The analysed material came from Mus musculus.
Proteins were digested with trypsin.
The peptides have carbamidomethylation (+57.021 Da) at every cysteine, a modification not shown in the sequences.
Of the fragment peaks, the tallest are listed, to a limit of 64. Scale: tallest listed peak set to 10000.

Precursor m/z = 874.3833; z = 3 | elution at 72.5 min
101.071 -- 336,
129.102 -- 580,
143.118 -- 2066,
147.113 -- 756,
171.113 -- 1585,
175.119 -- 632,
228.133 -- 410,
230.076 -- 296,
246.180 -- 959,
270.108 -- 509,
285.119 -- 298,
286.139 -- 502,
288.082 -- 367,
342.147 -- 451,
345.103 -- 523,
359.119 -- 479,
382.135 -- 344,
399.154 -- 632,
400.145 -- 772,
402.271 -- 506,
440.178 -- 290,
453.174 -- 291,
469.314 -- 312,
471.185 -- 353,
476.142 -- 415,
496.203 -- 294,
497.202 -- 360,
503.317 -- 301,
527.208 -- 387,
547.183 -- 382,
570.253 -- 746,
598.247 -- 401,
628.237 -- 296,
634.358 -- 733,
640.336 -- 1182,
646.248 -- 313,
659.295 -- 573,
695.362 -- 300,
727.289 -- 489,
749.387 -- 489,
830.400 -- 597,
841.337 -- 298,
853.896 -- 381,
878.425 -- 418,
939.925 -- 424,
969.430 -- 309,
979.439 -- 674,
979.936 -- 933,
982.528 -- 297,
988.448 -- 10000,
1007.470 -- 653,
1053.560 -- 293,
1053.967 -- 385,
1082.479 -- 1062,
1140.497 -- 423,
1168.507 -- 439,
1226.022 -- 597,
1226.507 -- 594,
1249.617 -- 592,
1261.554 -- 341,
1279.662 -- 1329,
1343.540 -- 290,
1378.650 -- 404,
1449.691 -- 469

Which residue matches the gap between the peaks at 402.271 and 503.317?
Here the gap is 101.046, a match for threonine (T) with its residue mass of 101.048.

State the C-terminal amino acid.
K, that is, lysine.

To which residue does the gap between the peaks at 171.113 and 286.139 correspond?
The distance between the peaks is 115.026, which fits the residue mass of asparagine (N) with deamidation, 115.027.

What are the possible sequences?
1. VAN(deam)GDGMPGDEQAENKEEDMTGVVK (very strong, 99%)

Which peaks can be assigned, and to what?
y1: 147.113
y2: 246.180
y4: 402.271
y5: 503.317
y6: 634.358
y7: 749.387
y8: 878.425
y9: 1007.470
y11: 1249.617
y12: 1378.650
y13: 1449.691
y15 2+: 853.896
y17 2+: 939.925
y18 2+: 988.448
y19 2+: 1053.967
y20 2+: 1082.479
y22 2+: 1168.507
y23 2+: 1226.022
b2: 171.113
b3: 286.139
b7: 646.248
y1-H2O: 129.102
y18-H2O 2+: 979.439
y18-NH3 2+: 979.936
b5-H2O: 440.178
b6-H2O: 497.202
b7-H2O: 628.237
a2: 143.118
internal-GDG: 230.076
internal-PGD: 270.108
internal-N(deam)GD: 288.082
internal-N(deam)GDG: 345.103
internal-AN(deam)GD: 359.119
internal-PGDE: 399.154
internal-PGDEQ: 527.208
internal-PGDEQA: 598.247
immonium Q: 101.071

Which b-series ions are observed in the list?
b2, b3 and b7.